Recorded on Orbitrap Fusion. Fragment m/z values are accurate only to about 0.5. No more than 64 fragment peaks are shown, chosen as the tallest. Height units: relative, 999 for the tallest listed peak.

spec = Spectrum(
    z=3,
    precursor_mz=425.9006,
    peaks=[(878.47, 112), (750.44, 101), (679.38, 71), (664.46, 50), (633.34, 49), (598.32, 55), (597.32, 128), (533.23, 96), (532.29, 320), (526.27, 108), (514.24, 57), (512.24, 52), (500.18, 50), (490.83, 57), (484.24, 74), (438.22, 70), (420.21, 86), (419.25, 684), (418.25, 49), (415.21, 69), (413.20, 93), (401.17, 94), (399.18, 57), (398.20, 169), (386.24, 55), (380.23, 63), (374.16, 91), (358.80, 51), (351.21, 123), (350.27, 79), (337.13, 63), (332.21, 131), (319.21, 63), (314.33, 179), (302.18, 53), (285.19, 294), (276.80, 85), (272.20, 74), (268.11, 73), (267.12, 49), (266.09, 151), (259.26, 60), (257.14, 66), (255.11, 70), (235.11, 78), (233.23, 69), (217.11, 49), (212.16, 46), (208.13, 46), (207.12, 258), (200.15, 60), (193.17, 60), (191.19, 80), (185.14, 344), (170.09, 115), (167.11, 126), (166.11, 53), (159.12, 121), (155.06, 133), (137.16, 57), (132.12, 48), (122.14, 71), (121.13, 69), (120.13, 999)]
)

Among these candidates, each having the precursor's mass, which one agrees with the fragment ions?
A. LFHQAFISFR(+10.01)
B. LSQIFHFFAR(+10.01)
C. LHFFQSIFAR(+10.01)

Pick A, LFHQAFISFR(+10.01). b and y ions matched in the spectrum: 12 for A, 1 for B and 6 for C.

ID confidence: confident, 99%
Ion assignments: 120.13 is immonium F | 185.14 is y1 | 233.23 is a2 | 332.21 is y2 | 380.23 is b3-H2O | 398.20 is b3 | 399.18 is b3 isotope | 401.17 is y3-H2O | 419.25 is y3 | 420.21 is y3 isotope | 526.27 is b4 | 532.29 is y4 | 533.23 is y4 isotope | 597.32 is b5 | 598.32 is b5 isotope | 679.38 is y5 | 750.44 is y6 | 878.47 is y7